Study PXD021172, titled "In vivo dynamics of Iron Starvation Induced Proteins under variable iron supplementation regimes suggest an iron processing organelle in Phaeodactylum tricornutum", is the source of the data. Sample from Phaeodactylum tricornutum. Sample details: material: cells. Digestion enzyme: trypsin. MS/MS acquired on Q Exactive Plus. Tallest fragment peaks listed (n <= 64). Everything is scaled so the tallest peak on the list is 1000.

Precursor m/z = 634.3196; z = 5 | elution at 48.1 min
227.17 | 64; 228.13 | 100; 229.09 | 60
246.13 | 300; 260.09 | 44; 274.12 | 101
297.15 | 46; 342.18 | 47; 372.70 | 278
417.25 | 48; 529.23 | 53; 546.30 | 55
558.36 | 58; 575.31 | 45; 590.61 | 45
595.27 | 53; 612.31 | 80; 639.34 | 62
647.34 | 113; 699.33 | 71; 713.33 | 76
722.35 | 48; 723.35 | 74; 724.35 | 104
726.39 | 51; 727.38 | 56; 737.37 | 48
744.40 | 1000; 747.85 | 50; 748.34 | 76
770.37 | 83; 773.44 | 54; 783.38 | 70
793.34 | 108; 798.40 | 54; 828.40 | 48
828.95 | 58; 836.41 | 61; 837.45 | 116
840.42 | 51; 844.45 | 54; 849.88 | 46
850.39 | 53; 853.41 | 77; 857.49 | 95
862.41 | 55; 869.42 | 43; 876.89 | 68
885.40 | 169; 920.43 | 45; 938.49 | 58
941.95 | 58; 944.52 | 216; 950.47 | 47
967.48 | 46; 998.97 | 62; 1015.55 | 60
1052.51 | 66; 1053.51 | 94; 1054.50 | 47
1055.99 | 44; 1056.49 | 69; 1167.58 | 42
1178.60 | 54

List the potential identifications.
  C[+57.0215]LTQESGDGRHLAC[+57.0215]LALNNLSIPTENKR | 0.99

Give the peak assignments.
228.13 -> internal LN; 229.09 -> internal NN; 246.13 -> a_2; 260.09 -> internal SGD; 274.12 -> b_2; 342.18 -> internal LNN; 372.70 -> y_6 2+; 417.25 -> y_3; 529.23 -> b_14 3+; 546.30 -> y_4; 590.61 -> b_16 3+; 647.34 -> y_5; 713.33 -> b_13 2+; 726.39 -> y_6-H2O; 727.38 -> y_6-NH3; 744.40 -> y_6; 793.34 -> b_14 2+; 849.88 -> b_15 2+; 857.49 -> y_7; 876.89 -> b_16-NH3 2+; 885.40 -> b_16 2+; 941.95 -> b_17 2+; 944.52 -> y_8; 998.97 -> b_18 2+; 1055.99 -> b_19 2+; 1056.49 -> b_19 2+ 13C

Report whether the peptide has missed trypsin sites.
2, C-terminal to R10 and K27.

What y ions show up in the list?
y3, y4, y5, y6, y7 and y8.